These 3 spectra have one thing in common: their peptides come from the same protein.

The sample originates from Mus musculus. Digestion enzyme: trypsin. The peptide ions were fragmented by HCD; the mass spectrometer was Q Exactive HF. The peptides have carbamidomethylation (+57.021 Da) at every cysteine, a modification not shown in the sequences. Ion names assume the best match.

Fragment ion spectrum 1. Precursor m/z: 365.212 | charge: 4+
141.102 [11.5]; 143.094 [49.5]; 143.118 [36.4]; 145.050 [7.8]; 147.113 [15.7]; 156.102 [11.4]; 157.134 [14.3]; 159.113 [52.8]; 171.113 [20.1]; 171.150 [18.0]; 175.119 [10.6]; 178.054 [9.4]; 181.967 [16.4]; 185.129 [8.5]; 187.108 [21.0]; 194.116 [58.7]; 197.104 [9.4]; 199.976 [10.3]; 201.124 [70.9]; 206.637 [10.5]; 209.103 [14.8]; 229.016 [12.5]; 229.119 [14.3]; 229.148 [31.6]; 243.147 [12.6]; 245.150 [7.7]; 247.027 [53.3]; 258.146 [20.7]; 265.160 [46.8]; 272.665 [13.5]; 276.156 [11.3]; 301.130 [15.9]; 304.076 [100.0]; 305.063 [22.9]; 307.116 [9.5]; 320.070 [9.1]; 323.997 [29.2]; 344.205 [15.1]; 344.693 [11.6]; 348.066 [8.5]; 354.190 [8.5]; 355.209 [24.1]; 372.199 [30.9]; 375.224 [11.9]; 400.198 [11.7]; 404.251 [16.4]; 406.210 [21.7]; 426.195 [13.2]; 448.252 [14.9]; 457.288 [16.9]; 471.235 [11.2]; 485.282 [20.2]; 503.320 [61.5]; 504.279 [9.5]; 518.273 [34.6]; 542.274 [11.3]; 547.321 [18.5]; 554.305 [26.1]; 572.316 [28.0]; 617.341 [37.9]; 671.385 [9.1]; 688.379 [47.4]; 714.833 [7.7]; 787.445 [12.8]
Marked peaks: y1 +K = 147.11, y3 +HA = 355.21, y4 +Y = 518.27, y5 +V = 617.34, y6 +A = 688.38, y6++ = 344.69, y7 +V = 787.45, b4 = 372.20, b5 +L = 485.28, b5++ = 243.15, b6 +S = 572.32, b7 +V = 671.39, y2-NH3 = 201.12, b2-NH3 = 197.10, b4-H2O = 354.19, b6-H2O = 554.31, a4 = 344.21, a5 = 457.29, internal-VYH = 400.20, internal-AVYH = 471.24
Matches:
- GRGTLSVVAVYHAK (confidence 99%)

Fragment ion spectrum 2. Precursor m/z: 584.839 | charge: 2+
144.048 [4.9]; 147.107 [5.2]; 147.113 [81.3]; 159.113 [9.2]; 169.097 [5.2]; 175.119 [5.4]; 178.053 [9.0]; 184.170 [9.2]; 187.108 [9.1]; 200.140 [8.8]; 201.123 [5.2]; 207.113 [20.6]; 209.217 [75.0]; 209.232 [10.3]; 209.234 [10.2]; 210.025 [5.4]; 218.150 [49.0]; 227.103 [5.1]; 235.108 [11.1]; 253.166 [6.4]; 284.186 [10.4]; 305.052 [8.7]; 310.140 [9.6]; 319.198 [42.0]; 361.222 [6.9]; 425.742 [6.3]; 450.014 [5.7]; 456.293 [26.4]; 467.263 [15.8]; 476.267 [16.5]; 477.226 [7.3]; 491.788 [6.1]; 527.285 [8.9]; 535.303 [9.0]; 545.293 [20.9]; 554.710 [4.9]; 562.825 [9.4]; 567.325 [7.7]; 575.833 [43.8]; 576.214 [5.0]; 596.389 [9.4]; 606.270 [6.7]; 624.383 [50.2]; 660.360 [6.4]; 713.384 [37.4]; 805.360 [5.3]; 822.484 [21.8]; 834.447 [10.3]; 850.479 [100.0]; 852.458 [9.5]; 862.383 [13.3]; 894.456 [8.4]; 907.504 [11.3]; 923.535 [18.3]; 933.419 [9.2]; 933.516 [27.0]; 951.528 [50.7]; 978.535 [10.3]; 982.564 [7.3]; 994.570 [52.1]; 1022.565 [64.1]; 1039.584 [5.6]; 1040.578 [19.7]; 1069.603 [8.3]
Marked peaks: y1 +K = 147.11, y2 +A = 218.15, y3 +T = 319.20, y5 +PE = 545.29, y7 +PA = 713.38, y9 +IR = 982.56, y9++ = 491.79, y10 +S = 1069.60, y10++ = 535.30, b2 +VS = 187.11, b4 +IR = 456.29, b6 +PA = 624.38, b7++ +P = 361.22, b8 +E = 850.48, b8++ = 425.74, b9 +T = 951.53, b9++ = 476.27, b10 +A = 1022.57, y2-H2O = 200.14, y2-NH3 = 201.12, y5-H2O = 527.29, y8-NH3 = 852.46, b2-H2O = 169.10, b9-H2O = 933.52, b9-H2O++ = 467.26, a2 = 159.11, a6 = 596.39, a8 = 822.48, a9 = 923.54, a10 = 994.57, parent-H2O++ = 575.83, internal-PE = 227.10
Matches:
- VSIRPAPETAK (confidence 99%)

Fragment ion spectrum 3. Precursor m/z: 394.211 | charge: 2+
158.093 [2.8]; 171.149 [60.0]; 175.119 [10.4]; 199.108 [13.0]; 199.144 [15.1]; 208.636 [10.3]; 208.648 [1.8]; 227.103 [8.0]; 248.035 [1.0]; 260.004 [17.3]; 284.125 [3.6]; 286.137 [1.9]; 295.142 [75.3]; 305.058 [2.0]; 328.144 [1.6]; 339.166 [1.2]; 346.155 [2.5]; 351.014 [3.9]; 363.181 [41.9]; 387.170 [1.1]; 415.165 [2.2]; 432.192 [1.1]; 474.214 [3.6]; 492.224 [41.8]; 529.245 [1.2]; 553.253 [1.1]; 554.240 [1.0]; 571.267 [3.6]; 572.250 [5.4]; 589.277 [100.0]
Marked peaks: y1 +R = 175.12, y3 +GM = 363.18, y4 +E = 492.22, y5 +P = 589.28, y5++ = 295.14, b2 +VV = 199.14, y1-NH3 = 158.09, y3-NH3 = 346.16, y4-H2O = 474.21, y5-H2O = 571.27, y5-NH3 = 572.25, y5-H2O++ = 286.14, a2 = 171.15, internal-PE-CO = 199.11, internal-PE = 227.10, internal-PEG = 284.13, internal-PEGM = 415.17
Matches:
- VVPEGMR (confidence 99%)

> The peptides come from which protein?
Complement C3 (C3, P01027).